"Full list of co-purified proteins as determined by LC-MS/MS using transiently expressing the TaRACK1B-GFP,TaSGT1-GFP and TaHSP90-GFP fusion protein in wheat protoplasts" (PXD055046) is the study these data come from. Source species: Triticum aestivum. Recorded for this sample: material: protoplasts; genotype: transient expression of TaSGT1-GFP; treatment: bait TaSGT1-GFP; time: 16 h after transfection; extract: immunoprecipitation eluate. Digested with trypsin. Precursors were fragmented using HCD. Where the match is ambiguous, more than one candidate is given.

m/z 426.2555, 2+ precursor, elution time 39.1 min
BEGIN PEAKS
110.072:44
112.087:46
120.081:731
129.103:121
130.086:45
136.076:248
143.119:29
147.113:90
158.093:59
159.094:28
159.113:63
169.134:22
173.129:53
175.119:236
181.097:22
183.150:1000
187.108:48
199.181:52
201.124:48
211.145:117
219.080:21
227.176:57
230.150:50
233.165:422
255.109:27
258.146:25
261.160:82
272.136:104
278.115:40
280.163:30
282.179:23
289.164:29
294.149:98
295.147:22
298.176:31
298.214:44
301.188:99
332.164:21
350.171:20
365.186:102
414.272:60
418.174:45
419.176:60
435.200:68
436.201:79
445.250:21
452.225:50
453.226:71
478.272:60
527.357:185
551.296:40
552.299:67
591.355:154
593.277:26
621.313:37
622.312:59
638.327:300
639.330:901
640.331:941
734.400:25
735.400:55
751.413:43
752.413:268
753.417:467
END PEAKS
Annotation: 147.113 y1 +K; 294.149 y2 +M[Oxidation]; 365.186 y3 +A; 478.272 y4 +L; 591.355 y5 +L; 261.160 b2 +FI; 129.103 y1-H2O; 130.086 y1-NH3; 230.150 y2-CH4SO; 301.188 y3-CH4SO; 414.272 y4-CH4SO; 527.357 y5-CH4SO; 233.165 a2; 298.214 int LLA; 332.164 int LAM[Oxidation]; 445.250 int LLAM[Oxidation]; 120.081 imm(F)
ID: FILLAM[Oxidation]K (0.75) / FIILAM[Oxidation]K (0.20)
The sequence fits with Ile and with Leu.
Neutral mass: 850.496 Da